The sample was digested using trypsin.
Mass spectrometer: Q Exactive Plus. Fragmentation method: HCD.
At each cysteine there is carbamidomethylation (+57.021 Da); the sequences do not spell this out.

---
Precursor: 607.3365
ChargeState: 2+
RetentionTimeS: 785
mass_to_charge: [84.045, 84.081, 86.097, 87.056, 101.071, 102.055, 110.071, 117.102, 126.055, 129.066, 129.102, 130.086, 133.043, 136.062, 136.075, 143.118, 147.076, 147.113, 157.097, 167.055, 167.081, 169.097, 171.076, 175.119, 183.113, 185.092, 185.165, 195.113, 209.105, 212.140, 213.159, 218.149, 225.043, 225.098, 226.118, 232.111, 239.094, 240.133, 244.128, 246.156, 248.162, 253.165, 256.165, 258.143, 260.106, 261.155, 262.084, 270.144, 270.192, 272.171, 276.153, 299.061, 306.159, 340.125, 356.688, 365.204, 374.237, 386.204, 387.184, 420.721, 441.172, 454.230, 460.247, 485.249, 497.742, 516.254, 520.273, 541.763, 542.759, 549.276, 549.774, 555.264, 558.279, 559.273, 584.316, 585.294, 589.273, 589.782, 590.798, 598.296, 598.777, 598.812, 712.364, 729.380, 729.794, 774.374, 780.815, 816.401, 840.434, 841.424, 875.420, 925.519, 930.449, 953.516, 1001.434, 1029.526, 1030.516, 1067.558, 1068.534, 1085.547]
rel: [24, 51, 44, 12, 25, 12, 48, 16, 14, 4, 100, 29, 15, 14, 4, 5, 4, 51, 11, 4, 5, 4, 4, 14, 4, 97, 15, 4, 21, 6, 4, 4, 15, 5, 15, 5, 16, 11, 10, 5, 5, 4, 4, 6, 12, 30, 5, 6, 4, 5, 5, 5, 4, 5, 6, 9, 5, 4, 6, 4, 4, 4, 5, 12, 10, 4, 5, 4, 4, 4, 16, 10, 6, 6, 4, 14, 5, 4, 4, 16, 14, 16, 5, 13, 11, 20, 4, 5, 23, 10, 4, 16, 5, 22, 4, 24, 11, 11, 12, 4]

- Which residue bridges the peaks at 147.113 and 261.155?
  The gap equals 114.042 and corresponds to asparagine (N), which has a residue mass of 114.043.

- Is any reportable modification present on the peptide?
  The answer is no.

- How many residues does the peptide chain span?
  10 amino acid residues.

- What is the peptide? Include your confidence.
  LRAENQQLNK
Certainty: near certain, 99%

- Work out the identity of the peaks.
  {"y1-H2O": 129.102, "imm. K-NH3": 84.081, "y1": 147.113, "imm. L/I": 86.097, "y2": 261.155, "y1-NH3": 130.086, "imm. Q": 101.071, "imm. E-H2O": 84.045, "b7": 840.434, "b8": 953.516, "a8": 925.519, "imm. N": 87.056, "imm. E": 102.055, "b9": 1067.558, "y2-NH3": 244.128, "b6++": 356.688, "b6": 712.364, "y3": 374.237, "b2-NH3": 253.165, "b7++": 420.721, "b5": 584.316, "b2": 270.192}